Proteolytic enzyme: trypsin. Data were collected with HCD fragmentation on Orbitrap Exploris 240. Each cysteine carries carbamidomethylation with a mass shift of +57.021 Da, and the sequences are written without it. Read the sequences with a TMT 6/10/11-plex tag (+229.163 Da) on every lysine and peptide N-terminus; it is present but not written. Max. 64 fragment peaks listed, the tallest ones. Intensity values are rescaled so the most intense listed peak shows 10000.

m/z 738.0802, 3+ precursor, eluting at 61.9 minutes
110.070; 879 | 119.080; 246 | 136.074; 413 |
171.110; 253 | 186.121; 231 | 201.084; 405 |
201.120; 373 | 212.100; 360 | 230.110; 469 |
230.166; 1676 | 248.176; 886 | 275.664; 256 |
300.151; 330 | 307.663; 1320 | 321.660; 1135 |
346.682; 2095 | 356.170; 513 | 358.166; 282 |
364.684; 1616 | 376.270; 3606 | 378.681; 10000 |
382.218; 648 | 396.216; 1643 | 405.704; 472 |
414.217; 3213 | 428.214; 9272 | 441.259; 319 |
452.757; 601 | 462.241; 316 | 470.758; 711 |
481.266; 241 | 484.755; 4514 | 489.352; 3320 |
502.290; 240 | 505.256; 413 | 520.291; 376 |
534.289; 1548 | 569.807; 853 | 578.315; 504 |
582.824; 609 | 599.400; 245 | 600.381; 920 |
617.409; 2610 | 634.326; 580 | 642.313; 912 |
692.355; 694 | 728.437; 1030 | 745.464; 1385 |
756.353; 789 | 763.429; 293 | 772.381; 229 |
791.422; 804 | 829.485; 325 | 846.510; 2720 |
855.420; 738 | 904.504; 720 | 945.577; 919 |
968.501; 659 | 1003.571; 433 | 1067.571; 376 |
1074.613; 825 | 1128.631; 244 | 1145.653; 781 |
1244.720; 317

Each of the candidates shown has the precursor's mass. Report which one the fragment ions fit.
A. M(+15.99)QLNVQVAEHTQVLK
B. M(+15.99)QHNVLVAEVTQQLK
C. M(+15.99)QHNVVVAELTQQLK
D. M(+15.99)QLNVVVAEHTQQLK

B, M(+15.99)QHNVLVAEVTQQLK. b and y ions matched to peaks: 3 for A, 21 for B, 12 for C and 6 for D.

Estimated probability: 0.99
Fragment assignments: 110.070 [immonium H] | 171.110 [internal VA] | 201.084 [internal AE] | 201.120 [internal VT] | 212.100 [internal TQ-H2O] | 230.110 [internal TQ] | 230.166 [tag ion] | 300.151 [internal VAE] | 321.660 [b3 2+] | 358.166 [internal TQQ] | 376.270 [y1] | 378.681 [b4 2+] | 428.214 [b5 2+] | 441.259 [b2-CH4SO] | 484.755 [b6 2+] | 489.352 [y2] | 505.256 [b2] | 534.289 [b7 2+] | 569.807 [b8 2+] | 578.315 [b3-CH4SO] | 599.400 [y3-H2O] | 600.381 [y3-NH3] | 617.409 [y3] | 634.326 [b9 2+] | 642.313 [b3] | 692.355 [b4-CH4SO] | 728.437 [y4-NH3] | 745.464 [y4] | 756.353 [b4] | 791.422 [b5-CH4SO] | 829.485 [y5-NH3] | 846.510 [y5] | 855.420 [b5] | 904.504 [b6-CH4SO] | 945.577 [y6] | 968.501 [b6] | 1003.571 [b7-CH4SO] | 1067.571 [b7] | 1074.613 [y7] | 1128.631 [y8-NH3] | 1145.653 [y8] | 1244.720 [y9]